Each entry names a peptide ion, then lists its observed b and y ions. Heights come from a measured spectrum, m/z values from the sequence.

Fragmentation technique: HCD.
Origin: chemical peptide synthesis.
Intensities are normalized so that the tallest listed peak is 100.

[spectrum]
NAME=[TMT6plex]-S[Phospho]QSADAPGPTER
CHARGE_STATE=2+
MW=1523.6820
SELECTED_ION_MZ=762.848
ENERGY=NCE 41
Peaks
1128.528 (I=2) "y11"
1000.469 (I=5) "y10"
913.437 (I=3) "y9"
869.360 (I=3) "b6"
842.400 (I=4) "y8"
798.323 (I=8) "b5"
727.373 (I=100) "y7"
656.336 (I=27) "y6"
559.283 (I=12) "y5"
502.262 (I=9) "y4"
405.209 (I=2) "y3"
397.169 (I=5) "b1"
304.162 (I=7) "y2"
175.119 (I=49) "y1"

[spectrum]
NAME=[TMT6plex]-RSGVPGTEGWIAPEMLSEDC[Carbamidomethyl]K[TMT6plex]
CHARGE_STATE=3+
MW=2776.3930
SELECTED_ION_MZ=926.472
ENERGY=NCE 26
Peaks
1440.780 (I=11) "b12"
1408.665 (I=6) "y10"
1369.743 (I=6) "b11"
1337.628 (I=25) "y9"
1256.658 (I=3) "b10"
1121.554 (I=5) "b19++"
1111.532 (I=5) "y7"
1075.011 (I=6) "y17++"
1070.579 (I=3) "b9"
1064.041 (I=3) "b18++"
1013.558 (I=2) "b8"
999.519 (I=5) "b17++"
980.492 (I=10) "y6"
956.003 (I=16) "b16++"
899.461 (I=15) "b15++"
867.408 (I=23) "y5"
833.941 (I=17) "b14++"
780.376 (I=7) "y4"
769.420 (I=3) "b13++"
720.893 (I=100) "b12++"
704.836 (I=18) "y10++"
685.375 (I=50) "b11++"
669.318 (I=36) "y9++"
651.333 (I=8) "y3"
628.833 (I=26) "b10++"
556.270 (I=2) "y7++"
536.306 (I=12) "y2"
535.793 (I=3) "b9++"
507.283 (I=5) "b8++"
434.208 (I=3) "y5++"
376.276 (I=4) "y1"

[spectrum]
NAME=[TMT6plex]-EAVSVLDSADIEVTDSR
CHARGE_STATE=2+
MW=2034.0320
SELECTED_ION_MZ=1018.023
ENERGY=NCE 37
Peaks
1676.834 (I=1) "y16"
1506.728 (I=2) "y14"
1419.696 (I=1) "y13"
1320.628 (I=2) "y12"
1216.626 (I=9) "b10"
1207.544 (I=3) "y11"
1101.599 (I=1) "b9"
1092.517 (I=15) "y10"
1030.562 (I=3) "b8"
1005.485 (I=1) "y9"
943.530 (I=11) "b7"
934.448 (I=3) "y8"
828.503 (I=7) "b6"
819.421 (I=27) "y7"
715.419 (I=19) "b5"
706.337 (I=5) "y6"
616.350 (I=34) "b4"
577.294 (I=12) "y5"
529.318 (I=29) "b3"
478.226 (I=3) "y4"
430.250 (I=52) "b2"
377.178 (I=4) "y3"
359.213 (I=51) "b1"
262.151 (I=100) "y2"
175.119 (I=20) "y1"

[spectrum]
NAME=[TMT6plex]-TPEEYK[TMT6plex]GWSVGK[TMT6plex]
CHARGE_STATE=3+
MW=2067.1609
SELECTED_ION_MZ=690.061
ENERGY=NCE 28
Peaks
869.482 (I=54) "y11++"
862.498 (I=6) "y6"
849.419 (I=1) "b5"
846.953 (I=1) "b11++"
820.956 (I=1) "y10++"
818.443 (I=4) "b10++"
805.477 (I=3) "y5"
768.909 (I=7) "b9++"
756.435 (I=7) "y9++"
725.393 (I=9) "b8++"
691.913 (I=13) "y8++"
686.356 (I=6) "b4"
632.353 (I=10) "b7++"
619.398 (I=18) "y4"
610.382 (I=7) "y7++"
603.842 (I=21) "b6++"
557.313 (I=6) "b3"
532.366 (I=9) "y3"
433.297 (I=25) "y2"
376.276 (I=9) "y1"
331.218 (I=100) "b1"

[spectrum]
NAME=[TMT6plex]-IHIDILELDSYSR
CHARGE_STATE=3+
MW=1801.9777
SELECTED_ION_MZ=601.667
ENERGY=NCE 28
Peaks
1210.595 (I=3) "y10"
1095.568 (I=3) "y9"
1063.635 (I=2) "b7"
982.484 (I=15) "y8"
934.592 (I=4) "b6"
869.400 (I=38) "y7"
821.508 (I=10) "b5"
740.357 (I=31) "y6"
708.424 (I=16) "b4"
646.377 (I=7) "b9++"
627.273 (I=37) "y5"
593.397 (I=4) "b3"
588.863 (I=8) "b8++"
532.321 (I=60) "b7++"
512.246 (I=18) "y4"
491.746 (I=3) "y8++"
480.313 (I=17) "b2"
467.800 (I=31) "b6++"
435.204 (I=1) "y7++"
425.214 (I=5) "y3"
411.258 (I=90) "b5++"
370.682 (I=1) "y6++"
354.716 (I=100) "b4++"
343.254 (I=2) "b1"
297.202 (I=3) "b3++"
262.151 (I=3) "y2"
240.660 (I=3) "b2++"
175.119 (I=2) "y1"

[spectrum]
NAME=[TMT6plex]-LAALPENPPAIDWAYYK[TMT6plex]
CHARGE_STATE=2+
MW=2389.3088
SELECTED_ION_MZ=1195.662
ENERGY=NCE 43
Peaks
1452.772 (I=3) "y10"
1355.720 (I=2) "y9"
1074.546 (I=4) "y6"
959.519 (I=9) "y5"
938.551 (I=4) "b7"
824.508 (I=4) "b6"
773.440 (I=8) "y4"
726.890 (I=1) "y10++"
702.402 (I=13) "y3"
598.413 (I=34) "b4"
539.339 (I=16) "y2"
485.328 (I=100) "b3"
414.291 (I=75) "b2"
376.276 (I=18) "y1"
343.254 (I=35) "b1"

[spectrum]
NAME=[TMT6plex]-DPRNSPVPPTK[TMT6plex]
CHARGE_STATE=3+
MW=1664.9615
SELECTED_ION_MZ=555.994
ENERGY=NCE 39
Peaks
995.547 (I=3) "b7"
867.550 (I=2) "y6"
671.429 (I=36) "y4"
661.393 (I=100) "y10++"
574.376 (I=20) "y3"
546.804 (I=4) "b8++"
498.277 (I=9) "b7++"
477.323 (I=5) "y2"
448.743 (I=3) "b6++"
400.217 (I=4) "b5++"
376.276 (I=7) "y1"
356.701 (I=2) "b4++"
345.197 (I=90) "b1"
336.218 (I=28) "y4++"
299.679 (I=2) "b3++"
287.692 (I=10) "y3++"